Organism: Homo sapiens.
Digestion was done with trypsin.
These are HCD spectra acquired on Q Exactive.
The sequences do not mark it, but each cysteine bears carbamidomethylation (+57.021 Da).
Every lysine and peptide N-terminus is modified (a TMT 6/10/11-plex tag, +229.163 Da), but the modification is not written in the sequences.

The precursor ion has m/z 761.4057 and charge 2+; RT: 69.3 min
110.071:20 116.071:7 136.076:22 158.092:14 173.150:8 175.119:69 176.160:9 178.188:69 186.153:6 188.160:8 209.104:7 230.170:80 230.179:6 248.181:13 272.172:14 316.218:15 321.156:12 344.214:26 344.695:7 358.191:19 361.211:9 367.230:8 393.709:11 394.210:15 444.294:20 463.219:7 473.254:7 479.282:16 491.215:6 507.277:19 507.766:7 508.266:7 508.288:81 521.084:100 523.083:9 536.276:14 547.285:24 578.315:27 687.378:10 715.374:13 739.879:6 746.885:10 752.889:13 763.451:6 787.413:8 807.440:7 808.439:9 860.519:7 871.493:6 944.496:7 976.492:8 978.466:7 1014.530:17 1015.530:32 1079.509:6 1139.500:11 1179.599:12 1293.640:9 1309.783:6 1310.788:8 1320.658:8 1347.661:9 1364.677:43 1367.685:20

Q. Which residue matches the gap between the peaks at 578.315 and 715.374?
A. Here the gap is 137.059, a match for histidine (H) with its residue mass of 137.059.

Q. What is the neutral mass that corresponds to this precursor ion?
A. First m/z − 1.00728, then × 2: 1520.797 Da.

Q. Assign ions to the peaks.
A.
175.119 → y1+ +R
508.288 → y4+ +GLY
807.440 → y7+ +ALD
944.496 → y8+ +H
1015.530 → y9+ +A
508.266 → y9++
344.214 → b1+ +N
507.277 → b2+ +Y
578.315 → b3+ +A
715.374 → b4+ +H
393.709 → b5++ +A
1014.530 → b7+ +LD
507.766 → b7++
536.276 → b8++ +G
158.092 → y1-NH3+
321.156 → y2-NH3+
316.218 → a1+
479.282 → a2+
687.378 → a4+
752.889 → parent-NH3++
209.104 → internal AH
110.071 → immonium H
136.076 → immonium Y
230.170 → tag ion

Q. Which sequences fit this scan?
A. NYAHALDGLYR
Probability correct: 0.99

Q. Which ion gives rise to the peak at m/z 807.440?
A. m/z 807.440 is due to y7+, that is, the last 7 residues (ALDGLYR), charge 1+.

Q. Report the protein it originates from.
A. Mitochondrial dicarboxylate carrier (SLC25A10, Q9UBX3), residues 140 to 150.